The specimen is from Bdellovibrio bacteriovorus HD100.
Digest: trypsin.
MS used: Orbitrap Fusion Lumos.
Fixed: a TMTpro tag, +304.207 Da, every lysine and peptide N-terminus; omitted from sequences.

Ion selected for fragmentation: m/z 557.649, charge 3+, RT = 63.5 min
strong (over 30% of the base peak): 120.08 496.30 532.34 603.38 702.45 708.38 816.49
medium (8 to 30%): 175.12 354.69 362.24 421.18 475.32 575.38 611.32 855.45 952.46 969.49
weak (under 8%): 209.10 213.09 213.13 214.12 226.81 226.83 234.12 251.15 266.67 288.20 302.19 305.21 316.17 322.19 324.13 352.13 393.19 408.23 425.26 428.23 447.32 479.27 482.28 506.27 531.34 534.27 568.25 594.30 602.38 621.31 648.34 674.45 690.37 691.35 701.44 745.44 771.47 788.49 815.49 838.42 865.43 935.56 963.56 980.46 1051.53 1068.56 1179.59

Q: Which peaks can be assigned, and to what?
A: 175.12 = y1 +R; 288.20 = y2 +I; 425.26 = y3 +H; 213.13 = y3 2+; 496.30 = y4 +A; 611.32 = y5 +D; 708.38 = y6 +P; 354.69 = y6 2+; 855.45 = y7 +F; 428.23 = y7 2+; 969.49 = y8 +N; 1068.56 = y9 +V; 362.24 = b1 +G; 475.32 = b2 +I; 532.34 = b3 +G; 603.38 = b4 +A; 702.45 = b5 +V; 816.49 = b6 +N; 963.56 = b7 +F; 408.23 = y3-NH3; 479.27 = y4-NH3; 594.30 = y5-NH3; 690.37 = y6-H2O; 691.35 = y6-NH3; 838.42 = y7-NH3; 952.46 = y8-NH3; 1051.53 = y9-NH3; 1179.59 = y11-NH3; 447.32 = a2; 575.38 = a4; 674.45 = a5; 788.49 = a6; 935.56 = a7; 209.10 = AH internal; 213.09 = PD internal; 214.12 = VN internal; 251.15 = HI internal; 322.19 = AHI internal; 324.13 = DAH internal; 421.18 = PDAH internal; 534.27 = PDAHI internal; 120.08 = immonium F; 305.21 = intact tag

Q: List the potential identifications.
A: GIGAVNFPDAHIR [99%]

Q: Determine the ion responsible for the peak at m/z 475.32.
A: The m/z 475.32 peak is b2, meaning the first 2 residues (GI), charge 1+.